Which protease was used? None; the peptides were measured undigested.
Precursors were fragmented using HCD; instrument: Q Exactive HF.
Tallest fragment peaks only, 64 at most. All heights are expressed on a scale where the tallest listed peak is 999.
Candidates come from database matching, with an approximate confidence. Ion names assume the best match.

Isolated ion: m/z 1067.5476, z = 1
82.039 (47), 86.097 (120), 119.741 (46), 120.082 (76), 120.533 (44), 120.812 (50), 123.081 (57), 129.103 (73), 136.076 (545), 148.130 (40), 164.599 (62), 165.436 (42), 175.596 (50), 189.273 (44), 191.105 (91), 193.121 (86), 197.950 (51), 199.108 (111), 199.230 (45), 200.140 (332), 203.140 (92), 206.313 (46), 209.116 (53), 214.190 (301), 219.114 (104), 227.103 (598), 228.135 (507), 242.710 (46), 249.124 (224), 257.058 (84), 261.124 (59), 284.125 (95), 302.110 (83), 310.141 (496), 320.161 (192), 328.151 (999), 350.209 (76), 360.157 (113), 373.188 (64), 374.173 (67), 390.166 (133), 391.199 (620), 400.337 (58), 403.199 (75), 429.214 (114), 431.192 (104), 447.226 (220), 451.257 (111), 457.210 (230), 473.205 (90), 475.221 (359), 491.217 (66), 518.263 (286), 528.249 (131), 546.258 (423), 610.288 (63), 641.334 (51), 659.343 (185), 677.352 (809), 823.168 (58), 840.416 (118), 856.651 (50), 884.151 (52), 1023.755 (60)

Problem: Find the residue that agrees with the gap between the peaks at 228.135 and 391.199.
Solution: Between the peaks lies a gap of 163.064, matching tyrosine (Y), for which the residue mass is 163.063.

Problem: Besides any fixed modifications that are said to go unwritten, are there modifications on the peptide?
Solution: Modifications to report: none.

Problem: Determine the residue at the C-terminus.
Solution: It is leucine or isoleucine (L/I).

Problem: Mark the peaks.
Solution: 203.140: y2 +AL, 350.209: y3 +F, 451.257: y4 +T, 677.352: y6 +PE, 840.416: y7 +Y, 228.135: b2 +NL, 391.199: b3 +Y, 659.343: y6-H2O, 200.140: a2, 310.141: int(PET-H2O), 320.161: int(TFA), 328.151: int(PET), 390.166: int(YPE), 475.221: int(PETF), 491.217: int(YPET), 546.258: int(PETFA), 86.097: immonium L/I, 120.082: immonium F, 136.076: immonium Y

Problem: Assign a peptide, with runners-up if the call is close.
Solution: NLYPETFAL - confident, 99%

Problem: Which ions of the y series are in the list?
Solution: y2, y3, y4, y6 and y7.

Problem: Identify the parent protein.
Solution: Cyclin-I (CCNI, Q14094), residues 60 to 68.

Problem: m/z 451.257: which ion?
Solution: The peak at m/z 451.257 is the ion y4, which here means the last 4 residues (TFAL), charge 1+.